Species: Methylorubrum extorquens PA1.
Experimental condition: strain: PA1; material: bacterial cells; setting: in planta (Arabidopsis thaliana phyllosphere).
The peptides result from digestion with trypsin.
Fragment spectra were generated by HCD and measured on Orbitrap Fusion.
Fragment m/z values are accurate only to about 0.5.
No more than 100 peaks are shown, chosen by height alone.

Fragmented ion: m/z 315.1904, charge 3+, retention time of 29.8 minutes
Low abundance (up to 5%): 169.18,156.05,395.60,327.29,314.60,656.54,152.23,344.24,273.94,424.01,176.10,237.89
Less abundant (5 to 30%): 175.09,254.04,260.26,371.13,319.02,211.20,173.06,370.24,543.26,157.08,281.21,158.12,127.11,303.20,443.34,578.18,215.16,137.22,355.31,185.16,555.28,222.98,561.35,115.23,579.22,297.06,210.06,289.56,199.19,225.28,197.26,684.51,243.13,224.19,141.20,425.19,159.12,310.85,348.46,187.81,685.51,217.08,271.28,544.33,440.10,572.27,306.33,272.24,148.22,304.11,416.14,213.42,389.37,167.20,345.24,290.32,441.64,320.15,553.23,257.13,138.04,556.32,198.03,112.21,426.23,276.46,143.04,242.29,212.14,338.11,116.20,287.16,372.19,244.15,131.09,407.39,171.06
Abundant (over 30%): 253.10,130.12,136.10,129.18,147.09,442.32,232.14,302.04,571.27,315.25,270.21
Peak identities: [(129.18, "y1-H2O"), (136.10, "b2++"), (147.09, "y1"), (253.10, "y4++ or b2-NH3"), (260.26, "y2"), (270.21, "b2"), (281.21, "y5++"), (355.31, "a3"), (389.37, "y3"), (555.28, "b5"), (561.35, "y5"), (684.51, "b6")]
Sequences that fit:
- IRIGDELK (confidence 0.99)
Mods: none; Chemical formula: C41H74N12O13; Calculated mass: 942.5498 Da; Explained intensity: 29%; Protein: Aspartate--tRNA(Asp/Asn) ligase (aspS, B7KN33); Neutral mass: 942.549 Da